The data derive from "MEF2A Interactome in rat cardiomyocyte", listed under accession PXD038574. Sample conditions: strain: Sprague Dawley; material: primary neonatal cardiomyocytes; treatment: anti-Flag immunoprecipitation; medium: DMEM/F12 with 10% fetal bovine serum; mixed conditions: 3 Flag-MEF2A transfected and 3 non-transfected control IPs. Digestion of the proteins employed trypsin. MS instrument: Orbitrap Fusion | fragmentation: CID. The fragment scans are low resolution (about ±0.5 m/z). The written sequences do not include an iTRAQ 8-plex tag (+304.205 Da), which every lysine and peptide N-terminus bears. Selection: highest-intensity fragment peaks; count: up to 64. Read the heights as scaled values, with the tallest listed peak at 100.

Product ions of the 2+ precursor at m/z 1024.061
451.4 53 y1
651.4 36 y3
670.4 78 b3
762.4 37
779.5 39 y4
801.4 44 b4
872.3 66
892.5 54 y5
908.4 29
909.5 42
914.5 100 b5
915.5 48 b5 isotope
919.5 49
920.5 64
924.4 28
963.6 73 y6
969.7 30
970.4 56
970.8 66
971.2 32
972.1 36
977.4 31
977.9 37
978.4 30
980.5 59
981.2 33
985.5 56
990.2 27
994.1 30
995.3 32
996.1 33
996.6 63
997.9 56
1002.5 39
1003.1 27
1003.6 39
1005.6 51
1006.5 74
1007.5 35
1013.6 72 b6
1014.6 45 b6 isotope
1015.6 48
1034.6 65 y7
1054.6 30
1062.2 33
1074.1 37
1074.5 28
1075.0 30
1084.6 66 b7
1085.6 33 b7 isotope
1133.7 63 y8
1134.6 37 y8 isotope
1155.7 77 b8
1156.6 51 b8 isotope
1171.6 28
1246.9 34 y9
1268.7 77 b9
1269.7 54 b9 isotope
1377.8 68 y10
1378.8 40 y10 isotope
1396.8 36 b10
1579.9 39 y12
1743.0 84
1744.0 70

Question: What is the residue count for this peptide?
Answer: Number of residues: 13.

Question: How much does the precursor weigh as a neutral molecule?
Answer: Neutral mass: 2046.107 Da; formula: (m/z − 1.00728) × 2.

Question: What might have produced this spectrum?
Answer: YSDMIVAAIQAEK
Confidence: high, 99%

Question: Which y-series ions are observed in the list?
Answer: y1, y3, y4, y5, y6, y7, y8, y9, y10 and y12.

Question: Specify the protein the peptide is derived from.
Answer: Histone H1.0 (H1-0, P43278), residues 28 to 40.

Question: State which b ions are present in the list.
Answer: b3, b4, b5, b6, b7, b8, b9 and b10.